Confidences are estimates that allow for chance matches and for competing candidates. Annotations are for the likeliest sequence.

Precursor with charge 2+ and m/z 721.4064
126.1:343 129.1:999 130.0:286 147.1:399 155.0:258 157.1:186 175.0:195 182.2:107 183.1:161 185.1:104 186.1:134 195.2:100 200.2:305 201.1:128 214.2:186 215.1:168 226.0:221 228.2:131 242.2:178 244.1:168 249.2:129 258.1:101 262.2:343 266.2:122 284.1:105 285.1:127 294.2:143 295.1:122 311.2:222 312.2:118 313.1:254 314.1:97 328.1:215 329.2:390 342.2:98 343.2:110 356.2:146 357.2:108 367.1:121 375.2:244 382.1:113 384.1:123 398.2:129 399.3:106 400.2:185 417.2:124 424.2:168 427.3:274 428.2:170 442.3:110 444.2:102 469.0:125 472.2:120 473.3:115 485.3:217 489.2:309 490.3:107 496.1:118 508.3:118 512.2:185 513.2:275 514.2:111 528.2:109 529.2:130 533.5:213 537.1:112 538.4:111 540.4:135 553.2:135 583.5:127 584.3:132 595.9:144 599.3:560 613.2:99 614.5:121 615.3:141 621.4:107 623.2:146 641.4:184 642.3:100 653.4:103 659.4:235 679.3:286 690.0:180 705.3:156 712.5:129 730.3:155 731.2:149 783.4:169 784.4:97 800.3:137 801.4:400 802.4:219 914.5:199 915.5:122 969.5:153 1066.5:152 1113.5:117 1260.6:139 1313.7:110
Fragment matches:
y1-H2O	129.1
y1	147.1
b2-H2O	182.2
b2-NH3	183.1
b2	200.2
y2-H2O	244.1
y2	262.2
b3-H2O	311.2
b3	329.2
y3	375.2
b4-H2O	382.1
b4	400.2
y4-NH3	472.2
y4	489.2
y4 isotope	490.3
b5	528.2
y5	659.4
precursor-H2O^2	712.5
y6	730.3
b8	783.4
y7	801.4
y7 isotope	802.4
y8	914.5
y8 isotope	915.5
y10	1113.5
y12	1313.7
Peptide: KAEAQIAAK[Acetyl]NLDK
P(correct): 0.99
Elemental formula: C62H108N18O21 | Precursor mass error: +3.2 ppm | Explained intensity: 35% | Measured neutral mass: 1440.798 Da

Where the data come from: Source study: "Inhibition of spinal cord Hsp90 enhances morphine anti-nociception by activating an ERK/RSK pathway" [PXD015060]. Organism(s): Mus musculus. Sample conditions: material: spinal cord lysate; extract: SDS-PAGE gel slice, in-gel trypsin digest. The mass spectrometer was Orbitrap Fusion Lumos. The fragment scans are low resolution (about ±0.5 m/z).